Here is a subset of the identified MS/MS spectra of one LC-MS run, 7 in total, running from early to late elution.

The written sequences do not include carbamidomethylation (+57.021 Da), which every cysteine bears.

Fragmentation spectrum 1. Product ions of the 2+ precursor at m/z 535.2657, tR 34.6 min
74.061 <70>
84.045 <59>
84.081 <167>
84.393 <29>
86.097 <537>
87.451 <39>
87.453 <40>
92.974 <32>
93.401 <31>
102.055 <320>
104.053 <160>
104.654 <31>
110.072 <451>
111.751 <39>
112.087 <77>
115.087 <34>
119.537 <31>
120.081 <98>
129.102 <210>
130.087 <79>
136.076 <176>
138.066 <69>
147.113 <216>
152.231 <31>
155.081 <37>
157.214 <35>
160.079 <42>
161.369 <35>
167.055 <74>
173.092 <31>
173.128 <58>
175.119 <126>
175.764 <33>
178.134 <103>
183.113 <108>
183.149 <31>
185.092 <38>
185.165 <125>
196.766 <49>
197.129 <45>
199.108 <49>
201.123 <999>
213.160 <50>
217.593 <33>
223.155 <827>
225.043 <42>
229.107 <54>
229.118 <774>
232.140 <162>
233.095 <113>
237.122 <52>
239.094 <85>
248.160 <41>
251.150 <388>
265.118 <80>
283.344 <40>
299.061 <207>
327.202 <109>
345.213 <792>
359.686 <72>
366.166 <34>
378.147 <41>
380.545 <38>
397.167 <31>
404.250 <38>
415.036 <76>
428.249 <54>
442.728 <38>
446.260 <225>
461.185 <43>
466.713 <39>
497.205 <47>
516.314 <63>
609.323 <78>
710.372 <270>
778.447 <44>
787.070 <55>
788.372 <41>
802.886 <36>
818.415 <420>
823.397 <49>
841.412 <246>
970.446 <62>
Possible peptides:
1. VEMTYTPTK | 99%
PTMs: none
Backbone bonds with an ion: 8 of 8
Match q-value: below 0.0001
Labelled peaks:
- imm. T, 74.061
- imm. E-18, 84.045
- imm. K-17, 84.081
- imm. E, 102.055
- imm. M, 104.053
- y1-18, 129.102
- y1-17, 130.087
- imm. Y, 136.076
- y1, 147.113
- a2, 201.123
- b2, 229.118
- y2, 248.160
- y3-18, 327.202
- y3, 345.213
- TYT internal, 366.166
- y4-18, 428.249
- y4, 446.260
- MTYT internal, 497.205
- y5, 609.323
- y6, 710.372
- y7-18, 823.397
- y7, 841.412
- y8, 970.446

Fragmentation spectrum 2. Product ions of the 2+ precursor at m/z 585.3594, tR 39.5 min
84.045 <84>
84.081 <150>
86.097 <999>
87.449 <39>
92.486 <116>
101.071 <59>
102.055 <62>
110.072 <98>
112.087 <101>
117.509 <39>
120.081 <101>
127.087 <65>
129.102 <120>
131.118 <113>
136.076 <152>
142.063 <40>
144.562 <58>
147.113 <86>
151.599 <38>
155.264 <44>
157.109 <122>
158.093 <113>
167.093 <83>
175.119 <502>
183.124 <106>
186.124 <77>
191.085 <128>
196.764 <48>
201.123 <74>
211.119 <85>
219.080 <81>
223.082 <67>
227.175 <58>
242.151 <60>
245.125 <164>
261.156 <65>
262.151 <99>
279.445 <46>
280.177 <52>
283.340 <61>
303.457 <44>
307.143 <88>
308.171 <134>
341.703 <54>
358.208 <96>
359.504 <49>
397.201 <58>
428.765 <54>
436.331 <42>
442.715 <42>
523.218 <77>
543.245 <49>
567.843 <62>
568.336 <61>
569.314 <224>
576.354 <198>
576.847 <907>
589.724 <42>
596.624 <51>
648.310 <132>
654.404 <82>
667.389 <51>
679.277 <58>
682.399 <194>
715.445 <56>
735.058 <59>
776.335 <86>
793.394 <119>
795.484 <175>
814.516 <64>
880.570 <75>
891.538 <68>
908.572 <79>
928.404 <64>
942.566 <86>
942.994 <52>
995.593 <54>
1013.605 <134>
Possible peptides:
1. RAQVNILISR | 99%
PTMs: none
Backbone bonds with an ion: 9 of 9
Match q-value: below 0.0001
Labelled peaks:
- imm. Q-17, 84.045
- imm. L/I, 86.097
- imm. Q, 101.071
- imm. R-17, 112.087
- y1-18, 157.109
- y1-17, 158.093
- y1, 175.119
- IS internal, 201.123
- b2-17, 211.119
- IL internal, 227.175
- y2-17, 245.125
- y2, 262.151
- b6^2, 341.703
- y3-17, 358.208
- b5, 569.314
- precursor-18^2, 576.354
- precursor-17^2, 576.847
- a6, 654.404
- b6, 682.399
- y6, 715.445
- b7, 795.484
- y7, 814.516
- a8, 880.570
- b8-17, 891.538
- b8, 908.572
- y8, 942.566
- b9, 995.593
- y9, 1013.605

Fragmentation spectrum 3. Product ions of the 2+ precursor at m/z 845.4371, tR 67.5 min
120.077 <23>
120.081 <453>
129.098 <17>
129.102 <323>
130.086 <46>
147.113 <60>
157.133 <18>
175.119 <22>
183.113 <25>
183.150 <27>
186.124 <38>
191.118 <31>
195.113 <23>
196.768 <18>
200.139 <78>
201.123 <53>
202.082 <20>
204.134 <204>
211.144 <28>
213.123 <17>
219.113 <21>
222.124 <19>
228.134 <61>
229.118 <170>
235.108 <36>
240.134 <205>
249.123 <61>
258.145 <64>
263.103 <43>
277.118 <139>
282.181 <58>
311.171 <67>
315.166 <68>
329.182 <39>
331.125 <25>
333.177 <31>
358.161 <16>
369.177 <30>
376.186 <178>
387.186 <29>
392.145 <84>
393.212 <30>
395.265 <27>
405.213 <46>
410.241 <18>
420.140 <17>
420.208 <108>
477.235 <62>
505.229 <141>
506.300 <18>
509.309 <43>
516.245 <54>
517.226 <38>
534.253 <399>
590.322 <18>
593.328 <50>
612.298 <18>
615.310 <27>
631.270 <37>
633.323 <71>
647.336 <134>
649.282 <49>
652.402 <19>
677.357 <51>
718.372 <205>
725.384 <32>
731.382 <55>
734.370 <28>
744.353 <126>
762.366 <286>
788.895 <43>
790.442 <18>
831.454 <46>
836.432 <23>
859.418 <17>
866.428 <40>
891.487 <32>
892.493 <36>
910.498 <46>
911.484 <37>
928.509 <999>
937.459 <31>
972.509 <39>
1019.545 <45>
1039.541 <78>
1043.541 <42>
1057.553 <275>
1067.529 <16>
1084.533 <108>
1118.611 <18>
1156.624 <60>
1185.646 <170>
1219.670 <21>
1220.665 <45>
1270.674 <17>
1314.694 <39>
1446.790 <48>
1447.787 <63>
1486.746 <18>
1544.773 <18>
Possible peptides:
1. IDFEKEPIAINSEGK | 99%
PTMs: none
Backbone bonds with an ion: 14 of 14
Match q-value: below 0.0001
Labelled peaks:
- imm. F, 120.081
- y1-18, 129.102
- y1-17, 130.086
- y1, 147.113
- PI-28 internal, 183.150
- y2-18, 186.124
- IN-28 internal, 200.139
- a2, 201.123
- NS internal, 202.082
- y2, 204.134
- PI internal, 211.144
- IN internal, 228.134
- b2, 229.118
- DF-28 internal, 235.108
- EK-18 internal, 240.134
- FE-28 internal, 249.123
- EK internal, 258.145
- DF internal, 263.103
- FE internal, 277.118
- PIA internal, 282.181
- y3-18, 315.166
- NSE internal, 331.125
- y3, 333.177
- EKE-18 internal, 369.177
- b3, 376.186
- EKE internal, 387.186
- DFE internal, 392.145
- PIAI internal, 395.265
- FEK internal, 405.213
- y4, 420.208
- a4, 477.235
- b4, 505.229
- PIAIN internal, 509.309
- y5-18, 516.245
- y5-17, 517.226
- y5, 534.253
- y11^2, 593.328
- b5-18, 615.310
- b5, 633.323
- y6, 647.336
- y7, 718.372
- y13^2, 731.382
- a6, 734.370
- b6-18, 744.353
- b6, 762.366
- y14^2, 788.895
- y8, 831.454
- precursor-18^2, 836.432
- b7, 859.418
- y9-18, 910.498
- y9-17, 911.484
- y9, 928.509
- b8, 972.509
- y10-18, 1039.541
- b9, 1043.541
- y10, 1057.553
- b10, 1156.624
- y11, 1185.646
- b11, 1270.674
- y12, 1314.694
- b13, 1486.746

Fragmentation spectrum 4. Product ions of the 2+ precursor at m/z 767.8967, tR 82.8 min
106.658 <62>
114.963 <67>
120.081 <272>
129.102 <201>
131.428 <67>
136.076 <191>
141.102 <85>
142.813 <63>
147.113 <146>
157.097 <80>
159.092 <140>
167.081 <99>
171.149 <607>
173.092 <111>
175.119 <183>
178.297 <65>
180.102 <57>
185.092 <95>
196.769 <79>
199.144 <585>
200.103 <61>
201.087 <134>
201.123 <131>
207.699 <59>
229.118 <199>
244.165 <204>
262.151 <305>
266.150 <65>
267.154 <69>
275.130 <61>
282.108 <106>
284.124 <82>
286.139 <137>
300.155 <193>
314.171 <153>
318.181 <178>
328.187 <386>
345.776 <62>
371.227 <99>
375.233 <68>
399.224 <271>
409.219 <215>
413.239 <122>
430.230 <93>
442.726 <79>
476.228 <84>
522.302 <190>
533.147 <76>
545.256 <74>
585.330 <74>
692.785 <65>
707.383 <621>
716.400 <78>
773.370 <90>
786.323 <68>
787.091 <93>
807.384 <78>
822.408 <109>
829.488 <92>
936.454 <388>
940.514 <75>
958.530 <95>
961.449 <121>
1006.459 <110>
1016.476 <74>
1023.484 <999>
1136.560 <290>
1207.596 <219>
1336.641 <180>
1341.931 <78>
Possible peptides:
1. VVEALSNDGQLFSR | 99%
PTMs: none
Backbone bonds with an ion: 11 of 13
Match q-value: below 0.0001
Labelled peaks:
- imm. F, 120.081
- a2, 171.149
- EA-28 internal, 173.092
- y1, 175.119
- b2, 199.144
- EA internal, 201.087
- LS internal, 201.123
- VE internal, 229.118
- y2, 262.151
- VEA internal, 300.155
- EAL internal, 314.171
- b3, 328.187
- a4, 371.227
- b4, 399.224
- y3, 409.219
- VEAL internal, 413.239
- y4, 522.302
- y6, 707.383
- y7, 822.408
- y8, 936.454
- y9-17, 1006.459
- y9, 1023.484
- y10, 1136.560
- y11, 1207.596
- y12, 1336.641

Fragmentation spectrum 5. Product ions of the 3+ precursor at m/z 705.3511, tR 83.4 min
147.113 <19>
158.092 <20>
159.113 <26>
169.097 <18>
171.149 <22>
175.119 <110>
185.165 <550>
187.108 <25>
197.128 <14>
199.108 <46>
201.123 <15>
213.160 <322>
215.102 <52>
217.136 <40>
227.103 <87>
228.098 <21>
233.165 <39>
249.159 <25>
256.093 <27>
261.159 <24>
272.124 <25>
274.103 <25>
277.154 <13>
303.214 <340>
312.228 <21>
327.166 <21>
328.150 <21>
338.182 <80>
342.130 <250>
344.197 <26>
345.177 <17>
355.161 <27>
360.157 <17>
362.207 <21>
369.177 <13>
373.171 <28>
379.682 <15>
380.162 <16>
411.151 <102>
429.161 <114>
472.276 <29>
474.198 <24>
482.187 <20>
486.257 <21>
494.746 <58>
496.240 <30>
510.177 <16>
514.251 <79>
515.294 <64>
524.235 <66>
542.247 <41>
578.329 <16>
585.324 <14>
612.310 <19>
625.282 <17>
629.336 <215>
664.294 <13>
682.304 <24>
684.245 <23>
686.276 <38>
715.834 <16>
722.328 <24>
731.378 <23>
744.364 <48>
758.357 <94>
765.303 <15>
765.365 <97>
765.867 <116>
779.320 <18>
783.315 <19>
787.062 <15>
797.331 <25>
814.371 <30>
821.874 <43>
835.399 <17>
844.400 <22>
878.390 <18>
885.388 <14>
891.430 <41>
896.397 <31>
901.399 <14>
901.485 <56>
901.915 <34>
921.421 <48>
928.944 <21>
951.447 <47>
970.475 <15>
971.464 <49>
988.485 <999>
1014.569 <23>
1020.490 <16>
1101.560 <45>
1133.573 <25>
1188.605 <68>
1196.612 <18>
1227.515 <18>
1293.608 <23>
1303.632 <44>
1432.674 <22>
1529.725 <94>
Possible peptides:
1. LVVDGTPEDSIPFDNPDKR | 99%
PTMs: none
Backbone bonds with an ion: 15 of 18
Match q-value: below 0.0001
Labelled peaks:
- y1-17, 158.092
- y1, 175.119
- a2, 185.165
- VD-28 internal, 187.108
- TP internal, 199.108
- SI internal, 201.123
- b2, 213.160
- VD internal, 215.102
- PE internal, 227.103
- DGT-18 internal, 256.093
- VDG internal, 272.124
- DGT internal, 274.103
- y2, 303.214
- b3, 312.228
- TPE internal, 328.150
- PED internal, 342.130
- PFD internal, 360.157
- VDGT internal, 373.171
- PEDS internal, 429.161
- PFDN internal, 474.198
- y8^2, 494.746
- y4, 515.294
- PEDSI internal, 542.247
- b6, 585.324
- y5-17, 612.310
- y5, 629.336
- PFDNPD internal, 686.276
- y6, 744.364
- y13^2, 765.365
- y13^2 13C, 765.867
- y15-18^2, 835.399
- y15^2, 844.400
- y7, 891.430
- y16^2, 901.915
- y17^2, 951.447
- b18^2, 970.475
- y8-17, 971.464
- y8, 988.485
- y9, 1101.560
- y10, 1188.605
- y11, 1303.632
- y12, 1432.674
- y13, 1529.725

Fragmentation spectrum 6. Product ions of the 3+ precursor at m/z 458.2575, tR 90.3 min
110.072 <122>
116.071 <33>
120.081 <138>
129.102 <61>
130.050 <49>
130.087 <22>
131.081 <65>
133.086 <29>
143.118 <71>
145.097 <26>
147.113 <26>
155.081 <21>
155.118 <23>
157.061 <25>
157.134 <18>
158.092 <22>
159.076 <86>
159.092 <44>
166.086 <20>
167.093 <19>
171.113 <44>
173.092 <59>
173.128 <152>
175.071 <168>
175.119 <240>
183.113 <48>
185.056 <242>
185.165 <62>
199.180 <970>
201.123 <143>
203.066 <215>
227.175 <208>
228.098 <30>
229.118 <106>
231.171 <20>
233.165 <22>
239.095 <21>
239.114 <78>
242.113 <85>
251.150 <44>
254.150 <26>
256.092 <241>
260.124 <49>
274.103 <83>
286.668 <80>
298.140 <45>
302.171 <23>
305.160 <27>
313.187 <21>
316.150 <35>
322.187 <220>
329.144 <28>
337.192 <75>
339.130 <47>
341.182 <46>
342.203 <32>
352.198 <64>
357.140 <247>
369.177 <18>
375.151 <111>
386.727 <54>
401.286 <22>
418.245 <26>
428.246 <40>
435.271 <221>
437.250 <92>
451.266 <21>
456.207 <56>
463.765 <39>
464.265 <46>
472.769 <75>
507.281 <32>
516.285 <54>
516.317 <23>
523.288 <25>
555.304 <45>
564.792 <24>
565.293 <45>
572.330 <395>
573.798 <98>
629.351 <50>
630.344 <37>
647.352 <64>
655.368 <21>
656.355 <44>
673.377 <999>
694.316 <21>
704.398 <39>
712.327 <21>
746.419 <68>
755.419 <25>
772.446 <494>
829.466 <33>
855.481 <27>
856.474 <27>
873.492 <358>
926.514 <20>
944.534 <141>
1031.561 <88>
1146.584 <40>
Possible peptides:
1. LLDSATVTHLFR | 99%
PTMs: none
Backbone bonds with an ion: 11 of 11
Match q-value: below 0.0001
Labelled peaks:
- imm. H, 110.072
- imm. F, 120.081
- SA-28 internal, 131.081
- AT-28 internal, 145.097
- AT-18 internal, 155.081
- y1-17, 158.092
- SA internal, 159.076
- AT internal, 173.092
- TV-28 internal, 173.128
- DS-28 internal, 175.071
- y1, 175.119
- TV-18 internal, 183.113
- DS-18 internal, 185.056
- a2, 199.180
- TV internal, 201.123
- DS internal, 203.066
- b2, 227.175
- LD internal, 229.118
- TH internal, 239.114
- SAT-18 internal, 242.113
- HL internal, 251.150
- DSA-18 internal, 256.092
- SAT internal, 260.124
- DSA internal, 274.103
- y4^2, 286.668
- LDS-18 internal, 298.140
- TVT internal, 302.171
- y2-17, 305.160
- LDS internal, 316.150
- y2, 322.187
- y5^2, 337.192
- b3, 342.203
- THL internal, 352.198
- DSAT internal, 375.151
- y6^2, 386.727
- y3-17, 418.245
- y7-18^2, 428.246
- y3, 435.271
- y7^2, 437.250
- VTHL internal, 451.266
- y8-18^2, 463.765
- y8^2, 472.769
- y9-18^2, 507.281
- y9^2, 516.285
- y4-17, 555.304
- y10-18^2, 564.792
- y4, 572.330
- y10^2, 573.798
- y11^2, 630.344
- y5-18, 655.368
- y5-17, 656.355
- y5, 673.377
- y6-17, 755.419
- y6, 772.446
- y7-18, 855.481
- y7-17, 856.474
- y7, 873.492
- y8-18, 926.514
- y8, 944.534
- y9, 1031.561
- y10, 1146.584
Another precursor seems to contribute: AVVMDLLR [z=2] - b2 171.113, y3 401.286, y4 516.317, y5 647.352, y6 746.419

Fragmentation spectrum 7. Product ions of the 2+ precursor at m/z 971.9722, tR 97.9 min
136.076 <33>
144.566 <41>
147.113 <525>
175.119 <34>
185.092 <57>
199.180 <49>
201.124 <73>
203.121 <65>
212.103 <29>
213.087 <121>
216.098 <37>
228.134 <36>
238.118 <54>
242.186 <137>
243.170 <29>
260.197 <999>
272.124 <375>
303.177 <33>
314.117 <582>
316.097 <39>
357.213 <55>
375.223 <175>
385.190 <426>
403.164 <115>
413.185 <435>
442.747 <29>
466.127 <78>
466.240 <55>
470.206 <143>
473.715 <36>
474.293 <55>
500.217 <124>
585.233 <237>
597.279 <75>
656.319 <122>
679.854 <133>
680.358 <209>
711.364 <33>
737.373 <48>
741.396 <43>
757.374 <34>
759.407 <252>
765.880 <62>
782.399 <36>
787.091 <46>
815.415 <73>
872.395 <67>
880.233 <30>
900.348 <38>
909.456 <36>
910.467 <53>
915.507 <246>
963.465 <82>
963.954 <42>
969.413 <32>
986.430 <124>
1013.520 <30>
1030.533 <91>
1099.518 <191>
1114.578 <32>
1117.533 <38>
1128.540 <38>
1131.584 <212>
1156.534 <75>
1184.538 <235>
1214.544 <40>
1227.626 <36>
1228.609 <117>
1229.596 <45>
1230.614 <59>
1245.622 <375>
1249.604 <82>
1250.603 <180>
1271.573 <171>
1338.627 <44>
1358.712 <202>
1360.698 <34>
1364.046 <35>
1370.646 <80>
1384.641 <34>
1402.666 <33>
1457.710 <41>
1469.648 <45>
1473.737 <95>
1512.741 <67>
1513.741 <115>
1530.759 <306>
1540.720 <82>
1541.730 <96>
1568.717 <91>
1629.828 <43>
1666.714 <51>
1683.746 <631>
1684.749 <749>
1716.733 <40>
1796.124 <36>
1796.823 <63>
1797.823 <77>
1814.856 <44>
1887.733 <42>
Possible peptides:
1. (-17.03)-QAMVGDINTDRPGMVDLK | 99%
PTMs: cyclisation to pyroglutamate on the N-terminus
Backbone bonds with an ion: 13 of 17
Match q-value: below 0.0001
Labelled peaks:
- y1, 147.113
- NT internal, 216.098
- IN internal, 228.134
- y2-18, 242.186
- y2-17, 243.170
- y2, 260.197
- VGD internal, 272.124
- b3, 314.117
- y3-18, 357.213
- y3, 375.223
- a4, 385.190
- MVGD internal, 403.164
- b4, 413.185
- b5, 470.206
- y4, 474.293
- PGMVD internal, 500.217
- b6, 585.233
- y12^2, 679.854
- y12^2 13C, 680.358
- y13^2, 737.373
- y7-18, 741.396
- y14-17^2, 757.374
- y7, 759.407
- y14^2, 765.880
- y15^2, 815.415
- y8, 915.507
- precursor-17^2, 963.465
- y9, 1030.533
- y10, 1131.584
- a11, 1156.534
- b11, 1184.538
- y11-17, 1228.609
- y11, 1245.622
- y12, 1358.712
- b14, 1469.648
- y13, 1473.737
- y14-18, 1512.741
- y14-17, 1513.741
- y14, 1530.759
- a15, 1540.720
- a15 13C, 1541.730
- b15, 1568.717
- y15, 1629.828
- b16-17, 1666.714
- b16, 1683.746
- b16 13C, 1684.749
- b17, 1796.823
- b17 13C, 1797.823

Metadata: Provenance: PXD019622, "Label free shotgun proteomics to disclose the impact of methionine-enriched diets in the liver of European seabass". The biological material was derived from Dicentrarchus labrax. Liver protein extracted in urea/thiourea/CHAPS, 2-D cleanup, SP3 preparation, Trypsin/LysC digestion; nanoLC on 50 cm C18 EASY-Spray column coupled to Q Exactive, positive DDA top-10 HCD; TOP3 precursor-intensity label-free quantification. Peptides were generated by digestion with trypsin. Note that the instrument was Q Exactive.